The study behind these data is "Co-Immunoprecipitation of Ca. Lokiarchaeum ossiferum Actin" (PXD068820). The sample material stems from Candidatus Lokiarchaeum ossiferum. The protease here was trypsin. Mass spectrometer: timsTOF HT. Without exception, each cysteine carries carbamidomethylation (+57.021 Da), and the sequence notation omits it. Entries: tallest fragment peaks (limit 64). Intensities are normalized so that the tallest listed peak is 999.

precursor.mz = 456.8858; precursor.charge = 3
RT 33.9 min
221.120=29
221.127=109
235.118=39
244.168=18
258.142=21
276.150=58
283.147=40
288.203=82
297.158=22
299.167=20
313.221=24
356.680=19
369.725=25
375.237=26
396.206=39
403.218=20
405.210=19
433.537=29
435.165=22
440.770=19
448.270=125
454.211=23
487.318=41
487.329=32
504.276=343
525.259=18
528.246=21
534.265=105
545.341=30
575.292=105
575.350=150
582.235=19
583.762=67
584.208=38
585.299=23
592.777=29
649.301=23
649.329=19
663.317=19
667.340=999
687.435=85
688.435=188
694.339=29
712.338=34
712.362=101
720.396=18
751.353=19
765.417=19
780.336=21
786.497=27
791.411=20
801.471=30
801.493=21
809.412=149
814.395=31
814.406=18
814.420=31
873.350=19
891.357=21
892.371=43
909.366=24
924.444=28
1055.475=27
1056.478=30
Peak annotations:
- y_4+, 504.276
- y_5+ +A, 575.292
- y_6+ +H, 712.362
- y_6++, 356.680
- y_7+ +P, 809.412
- y_7++, 405.210
- y_8+ +D, 924.444
- y_9+ +M, 1055.475
- y_9++, 528.246
- y_10++ +E, 592.777
- y_11++ +L, 649.301
- y_2-H2O+, 258.142
- y_6-H2O+, 694.339
- y_7-H2O+, 791.411
- y_7-H2O++, 396.206
- y_8-NH3++, 454.211
- y_10-H2O++, 583.762
- PHALD internal, 534.265
- y_9+ isotope, 1056.478
Hits:
  ALEMDPHALDEK [99%]
Elemental formula: C58H93N15O21S
Calculated mass: 1367.6391 Da
Share of listed intensity explained: 30%
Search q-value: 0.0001
Protein match: Glutamate--tRNA ligase (NEF87_001985, A0ABY6HQA7)
Position in protein: 69-80
Neutral mass: 1367.636 Da
Order not shown by the fragments: L9-K12